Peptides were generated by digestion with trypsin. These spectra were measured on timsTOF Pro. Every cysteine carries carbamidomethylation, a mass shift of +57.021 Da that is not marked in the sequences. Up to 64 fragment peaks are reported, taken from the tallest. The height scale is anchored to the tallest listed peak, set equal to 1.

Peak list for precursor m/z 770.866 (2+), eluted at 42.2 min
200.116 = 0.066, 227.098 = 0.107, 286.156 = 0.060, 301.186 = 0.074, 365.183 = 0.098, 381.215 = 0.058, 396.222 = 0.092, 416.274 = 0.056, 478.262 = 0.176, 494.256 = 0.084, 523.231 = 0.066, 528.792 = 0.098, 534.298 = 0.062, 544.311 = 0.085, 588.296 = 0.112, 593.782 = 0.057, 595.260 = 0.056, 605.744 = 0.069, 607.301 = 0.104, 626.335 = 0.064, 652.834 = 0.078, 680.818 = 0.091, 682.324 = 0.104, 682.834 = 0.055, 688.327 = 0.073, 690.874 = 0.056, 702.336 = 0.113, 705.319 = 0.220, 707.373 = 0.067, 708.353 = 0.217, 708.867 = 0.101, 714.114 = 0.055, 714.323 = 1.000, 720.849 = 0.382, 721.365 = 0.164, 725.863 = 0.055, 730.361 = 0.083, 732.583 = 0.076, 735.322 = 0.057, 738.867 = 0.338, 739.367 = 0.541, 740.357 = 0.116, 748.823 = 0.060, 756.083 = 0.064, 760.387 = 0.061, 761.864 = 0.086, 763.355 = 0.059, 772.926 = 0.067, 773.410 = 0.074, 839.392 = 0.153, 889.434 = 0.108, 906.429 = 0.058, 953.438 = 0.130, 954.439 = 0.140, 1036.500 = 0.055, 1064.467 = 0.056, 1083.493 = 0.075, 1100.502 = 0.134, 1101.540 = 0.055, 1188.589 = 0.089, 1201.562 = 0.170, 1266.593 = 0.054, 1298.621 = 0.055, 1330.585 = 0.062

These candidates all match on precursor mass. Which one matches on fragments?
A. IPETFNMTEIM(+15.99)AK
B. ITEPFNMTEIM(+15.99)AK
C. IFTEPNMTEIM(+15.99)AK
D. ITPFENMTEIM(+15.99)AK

Final answer: A, IPETFNMTEIM(+15.99)AK.

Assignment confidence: 0.99
Ions assigned:
301.186 y3-CH4SO
365.183 y3
478.262 y4
588.296 b5
607.301 y5
682.324 y12-CH4SO++
702.336 b6
705.319 y12-H2O++
708.353 y6
714.323 y12++
738.867 parent-CH4SO++
739.367 parent-CH4SO++ M+1
761.864 parent-H2O++
839.392 y7
889.434 y8-CH4SO
953.438 y8
954.439 y8 M+1
1036.500 y9-CH4SO
1083.493 y9-NH3
1100.502 y9
1201.562 y10
1266.593 y11-CH4SO
1330.585 y11